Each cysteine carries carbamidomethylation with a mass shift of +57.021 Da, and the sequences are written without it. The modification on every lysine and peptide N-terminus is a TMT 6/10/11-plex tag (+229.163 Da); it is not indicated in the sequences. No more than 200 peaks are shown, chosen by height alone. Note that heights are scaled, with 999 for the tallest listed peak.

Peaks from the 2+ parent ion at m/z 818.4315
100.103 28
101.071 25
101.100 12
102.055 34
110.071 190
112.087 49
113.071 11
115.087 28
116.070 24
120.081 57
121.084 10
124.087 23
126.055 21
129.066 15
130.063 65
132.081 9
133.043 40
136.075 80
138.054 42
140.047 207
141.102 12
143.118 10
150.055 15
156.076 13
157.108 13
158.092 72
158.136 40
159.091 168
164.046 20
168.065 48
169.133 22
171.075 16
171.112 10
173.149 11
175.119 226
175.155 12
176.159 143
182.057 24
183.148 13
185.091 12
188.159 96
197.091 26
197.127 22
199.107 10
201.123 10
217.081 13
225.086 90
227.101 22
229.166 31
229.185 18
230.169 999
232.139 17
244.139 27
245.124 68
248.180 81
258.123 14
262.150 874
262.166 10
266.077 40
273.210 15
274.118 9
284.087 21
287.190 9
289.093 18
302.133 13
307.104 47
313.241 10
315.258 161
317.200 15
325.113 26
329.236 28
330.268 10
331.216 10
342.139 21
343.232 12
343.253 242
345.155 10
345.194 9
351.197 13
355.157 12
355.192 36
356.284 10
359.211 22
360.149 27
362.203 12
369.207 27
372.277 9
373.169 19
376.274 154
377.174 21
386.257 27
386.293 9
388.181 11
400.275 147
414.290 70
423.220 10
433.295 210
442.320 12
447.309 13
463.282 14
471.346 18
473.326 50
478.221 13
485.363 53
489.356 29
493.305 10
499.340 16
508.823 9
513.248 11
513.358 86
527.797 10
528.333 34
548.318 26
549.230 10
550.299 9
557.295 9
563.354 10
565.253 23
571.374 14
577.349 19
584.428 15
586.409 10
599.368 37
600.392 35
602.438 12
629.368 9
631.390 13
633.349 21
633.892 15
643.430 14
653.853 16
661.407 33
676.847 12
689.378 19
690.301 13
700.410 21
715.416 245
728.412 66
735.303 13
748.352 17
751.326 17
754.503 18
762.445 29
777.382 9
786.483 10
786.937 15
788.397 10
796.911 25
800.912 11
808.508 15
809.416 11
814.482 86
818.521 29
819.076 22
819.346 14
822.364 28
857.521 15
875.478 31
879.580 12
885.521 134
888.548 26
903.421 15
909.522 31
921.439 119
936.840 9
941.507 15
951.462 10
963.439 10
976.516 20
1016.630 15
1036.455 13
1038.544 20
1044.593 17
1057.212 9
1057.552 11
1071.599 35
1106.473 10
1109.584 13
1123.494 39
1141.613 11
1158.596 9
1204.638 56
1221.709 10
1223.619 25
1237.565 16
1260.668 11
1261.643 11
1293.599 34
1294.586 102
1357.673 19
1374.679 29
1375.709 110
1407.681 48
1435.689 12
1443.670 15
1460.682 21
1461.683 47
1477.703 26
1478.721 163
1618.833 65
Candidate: LGISDVAWSTDSR
Probability: 0.99
Molecular formula: C68[13C]4H115N18[15N]O24
Monoisotopic mass: 1634.8467 Da
Explained intensity: 47%
From protein: WDR5-like beta-propeller domain-containing protein (NEMVEDRAFT_v1g237480, A7SSL6)
Position in protein: 108-120
Order not shown by the fragments: none
Assigned peaks: 175.119 (y1), 262.150 (y2), 377.174 (y3), 478.221 (y4), 565.253 (y5), 751.326 (y6), 822.364 (y7), 921.439 (y8), 1036.455 (y9), 1123.494 (y10), 1293.599 (y12), 343.253 (b1), 400.275 (b2), 513.358 (b3), 600.392 (b4), 715.416 (b5), 814.482 (b6), 885.521 (b7), 1071.599 (b8), 157.108 (y1-H2O), 158.092 (y1-NH3), 244.139 (y2-H2O), 245.124 (y2-NH3), 360.149 (y3-NH3), 903.421 (y8-H2O), 1106.473 (y10-NH3), 315.258 (a1), 372.277 (a2), 485.363 (a3), 857.521 (a7), 809.416 (parent-H2O(2+)), 302.133 (int(SDV)), 345.155 (int(AWS)), 373.169 (int(GISD)), 112.087 (imm. R-NH3), 159.091 (imm. W), 230.169 (tag ion)

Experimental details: Organism: Nematostella vectensis. The study defines the extracellular matrix proteome (matrisome) of the sea anemone Nematostella vectensis and how it changes across life stages. Decellularized mesoglea from planula larvae (3 dpf), primary polyps (10 dpf) and adults was analysed in biological triplicates by TMT9plex quantitative proteomics with high pH fractionation. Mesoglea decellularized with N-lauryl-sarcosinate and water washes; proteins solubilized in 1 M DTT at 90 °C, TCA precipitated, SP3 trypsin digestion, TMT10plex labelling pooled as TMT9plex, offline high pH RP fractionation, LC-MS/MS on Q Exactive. Sample conditions: material: decellularized mesoglea (extracellular matrix). The protein sample was treated with trypsin for digestion. Acquisition instrument: Q Exactive.